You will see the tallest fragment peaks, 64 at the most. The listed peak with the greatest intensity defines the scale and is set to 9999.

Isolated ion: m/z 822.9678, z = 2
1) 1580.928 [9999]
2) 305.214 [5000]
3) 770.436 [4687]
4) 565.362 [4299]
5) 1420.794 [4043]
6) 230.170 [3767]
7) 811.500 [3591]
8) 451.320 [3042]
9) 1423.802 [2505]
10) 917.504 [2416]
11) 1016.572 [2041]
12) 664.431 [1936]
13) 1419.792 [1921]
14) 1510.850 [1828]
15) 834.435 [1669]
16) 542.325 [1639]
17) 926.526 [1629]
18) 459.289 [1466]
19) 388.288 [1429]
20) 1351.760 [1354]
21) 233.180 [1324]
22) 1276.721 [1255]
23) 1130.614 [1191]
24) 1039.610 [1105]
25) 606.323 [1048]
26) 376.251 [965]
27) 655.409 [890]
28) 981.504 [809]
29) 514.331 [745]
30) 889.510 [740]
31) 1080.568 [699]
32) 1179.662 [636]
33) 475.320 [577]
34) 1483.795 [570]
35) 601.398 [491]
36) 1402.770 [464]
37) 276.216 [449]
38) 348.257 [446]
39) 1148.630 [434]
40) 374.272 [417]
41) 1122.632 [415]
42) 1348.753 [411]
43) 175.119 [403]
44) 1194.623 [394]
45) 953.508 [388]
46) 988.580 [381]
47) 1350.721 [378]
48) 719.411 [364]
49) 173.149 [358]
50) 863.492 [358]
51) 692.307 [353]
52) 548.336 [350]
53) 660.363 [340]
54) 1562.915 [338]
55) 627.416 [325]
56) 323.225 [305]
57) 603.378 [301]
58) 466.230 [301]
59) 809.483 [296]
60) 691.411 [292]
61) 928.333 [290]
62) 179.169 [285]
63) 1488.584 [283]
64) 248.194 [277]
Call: [TMTpro]-PGM[Oxidation]LDFVNK[TMTpro]
Reliability: probable, 95%
PTMs: a TMTpro tag on the N-terminus, oxidation on M3 and a TMTpro tag on K9; Formula: C62[13C]14H123N13[15N]4O20S; Calculated mass: 1643.9202 Da; Mass error: +0.5 ppm; Share of listed intensity explained: 50%; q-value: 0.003; Source protein: Enoyl-CoA delta isomerase 2 (Eci2, Q9WUR2); Residues the ladder does not order: P1-G2
Ions assigned: 305.214 = whole tag; 374.272 = a1; 451.320 = y1; 459.289 = b2; 542.325 = b3-CH4SO; 548.336 = y2-NH3; 565.362 = y2; 606.323 = b3; 655.409 = b4-CH4SO; 664.431 = y3; 691.411 = a4; 719.411 = b4; 770.436 = b5-CH4SO; 811.500 = y4; 834.435 = b5; 917.504 = b6-CH4SO; 926.526 = y5; 953.508 = a6; 981.504 = b6; 1016.572 = b7-CH4SO; 1039.610 = y6; 1080.568 = b7; 1130.614 = b8-CH4SO; 1179.662 = y8-CH4SO; 1194.623 = b8

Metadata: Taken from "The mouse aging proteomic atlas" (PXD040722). This sample is of Mus musculus origin. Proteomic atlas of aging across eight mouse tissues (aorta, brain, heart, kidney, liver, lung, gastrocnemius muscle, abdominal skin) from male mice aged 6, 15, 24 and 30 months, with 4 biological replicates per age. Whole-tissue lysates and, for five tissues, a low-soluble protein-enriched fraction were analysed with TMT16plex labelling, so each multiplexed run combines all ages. Sample details: strain: C57BL/6J; genotype: wild type; mixed in run: ages 6, 15, 24 and 30 months. Digestion was done with trypsin. Instrument for these spectra: Orbitrap Fusion Lumos.